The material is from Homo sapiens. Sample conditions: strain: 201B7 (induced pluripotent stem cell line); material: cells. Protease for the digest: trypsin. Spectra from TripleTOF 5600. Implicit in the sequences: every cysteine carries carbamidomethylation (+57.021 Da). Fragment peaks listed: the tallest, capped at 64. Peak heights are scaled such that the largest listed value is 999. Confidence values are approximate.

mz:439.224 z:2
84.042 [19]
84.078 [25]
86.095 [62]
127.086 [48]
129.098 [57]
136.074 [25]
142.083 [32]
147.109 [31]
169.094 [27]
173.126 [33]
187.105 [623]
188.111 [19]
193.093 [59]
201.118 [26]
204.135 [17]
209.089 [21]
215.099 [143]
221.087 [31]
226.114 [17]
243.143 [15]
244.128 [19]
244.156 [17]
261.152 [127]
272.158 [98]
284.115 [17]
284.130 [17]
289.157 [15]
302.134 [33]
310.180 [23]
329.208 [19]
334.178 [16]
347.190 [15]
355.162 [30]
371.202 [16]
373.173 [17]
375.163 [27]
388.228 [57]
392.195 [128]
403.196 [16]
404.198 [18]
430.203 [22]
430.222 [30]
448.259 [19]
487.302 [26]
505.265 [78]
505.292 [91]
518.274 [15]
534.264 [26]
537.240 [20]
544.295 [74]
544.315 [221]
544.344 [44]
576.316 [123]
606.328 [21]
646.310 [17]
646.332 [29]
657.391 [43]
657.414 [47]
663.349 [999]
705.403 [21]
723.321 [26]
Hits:
1) DVSAIMNK (confidence 0.98)
Monoisotopic mass: 876.4375 Da | Explained intensity: 62% | Organism: Homo sapiens | Precursor neutral mass: 876.433 Da
Ions assigned:
y6: 663.349
a2: 187.105
b2: 215.099
y3: 392.195
y2: 261.152
y5: 576.316
internal SAI: 272.158
imm(L/I): 86.095
b3: 302.134
b4-H2O: 355.162
prec-H2O^2: 430.222
y3-NH3: 375.163
y2-NH3: 244.128
a2 isotope: 188.111
b4: 373.173
y2-H2O: 243.143